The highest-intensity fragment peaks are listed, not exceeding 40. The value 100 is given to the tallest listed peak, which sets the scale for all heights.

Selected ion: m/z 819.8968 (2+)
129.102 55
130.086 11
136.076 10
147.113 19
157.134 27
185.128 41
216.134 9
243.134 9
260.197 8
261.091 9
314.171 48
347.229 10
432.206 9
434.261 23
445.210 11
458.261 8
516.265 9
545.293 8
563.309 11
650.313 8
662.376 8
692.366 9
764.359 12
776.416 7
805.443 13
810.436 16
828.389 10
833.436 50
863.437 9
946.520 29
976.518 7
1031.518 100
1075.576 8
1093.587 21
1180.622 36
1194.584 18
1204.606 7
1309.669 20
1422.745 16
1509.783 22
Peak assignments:
ion	m/z
y1-H2O	129.102
y1-NH3	130.086
immonium Y	136.076
y1	147.113
a2	157.134
b2	185.128
internal LE	243.134
internal EM	261.091
b3	314.171
b4	445.210
y10++	516.265
y6	650.313
y7	764.359
y8	863.437
y10	1031.518
y11	1194.584
Peptide: ALEMYPAVNSMIDGK, probability 99%
Mods: none | Error: -0.2 ppm | Share of listed intensity explained: 52% | Cleavages seen: 8 of 14 | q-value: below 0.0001 | Observed mass: 1637.779 Da
Likely also present: KSLESFLGNVESSLK, charge 2, m/z 819.43; its peaks: b2 216.134, y2 260.197, y3 347.229, y4 434.261, b4 458.261, b5 545.293, y6 662.376, b6 692.366, y7 776.416, b7 805.443, y8 833.436, y9 946.520, b10 1075.576, y10 1093.587, y11 1180.622, y12 1309.669, y13 1422.745, y14 1509.783

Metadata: Organism: Maribacter sp. MAR_2009_72. The sample: strain: MAR_2009_72 (DSM 29384); material: cells; medium: HaHa_100V with 0.3 g/L casamino acids; treatment: galactose; dose: 2 g/L; time: harvest at OD600 0.25. The digesting enzyme was trypsin. The instrument was Q Exactive HF, and the fragmentation method was HCD.